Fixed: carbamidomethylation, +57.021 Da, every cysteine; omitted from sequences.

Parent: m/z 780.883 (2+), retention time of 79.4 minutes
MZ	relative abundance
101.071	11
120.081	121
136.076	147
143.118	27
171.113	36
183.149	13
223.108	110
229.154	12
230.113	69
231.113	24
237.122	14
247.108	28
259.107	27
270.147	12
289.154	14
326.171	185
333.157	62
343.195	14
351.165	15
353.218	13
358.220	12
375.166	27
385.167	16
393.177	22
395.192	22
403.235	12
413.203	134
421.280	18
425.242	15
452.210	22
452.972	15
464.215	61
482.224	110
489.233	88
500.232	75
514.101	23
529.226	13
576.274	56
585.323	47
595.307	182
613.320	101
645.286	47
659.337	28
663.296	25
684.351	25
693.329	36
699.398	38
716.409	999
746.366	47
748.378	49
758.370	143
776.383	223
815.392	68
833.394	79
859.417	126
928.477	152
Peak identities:
mz,ion
223.108,y2
351.165,y3
452.210,y4
815.392,y7
171.113,b2
659.337,b6
746.366,b7
833.394,b8
333.157,y3-18
928.477,b9-18
143.118,a2
326.171,internal PLD
375.166,internal YTQ-18
393.177,internal YTQ
413.203,internal PLDS
489.233,internal YPLD
500.232,internal PLDSS
613.320,internal PLDSSI
101.071,imm Q
120.081,imm F
136.076,imm Y
Call: AVYPLDSSIYTQFG - near certain, 99%
PTMs: none
Formula: C73H105N15O23
Calculated monoisotopic mass: 1559.7508 Da
Matched intensity: 38%
Cleavages seen: 7 of 13
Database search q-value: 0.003
Source protein: Uncharacterized protein (CHLRE_02g077850v5, A0A2K3E0A7)
Position in protein: 766-779
Protein's organism: Chlamydomonas reinhardtii
Neutral mass: 1559.751 Da

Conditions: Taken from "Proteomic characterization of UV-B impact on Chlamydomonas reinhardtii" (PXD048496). Material from Chlamydomonas reinhardtii was analysed. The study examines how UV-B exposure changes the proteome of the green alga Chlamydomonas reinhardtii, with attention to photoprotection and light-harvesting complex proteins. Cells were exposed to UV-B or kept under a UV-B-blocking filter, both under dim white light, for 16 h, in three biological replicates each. Sample details: material: cells, membrane-enriched pellet; treatment: control (UV-B blocked); time: 16 h; medium: High Salt Medium. Protein cleavage by trypsin. Source instrument: Q Exactive HF.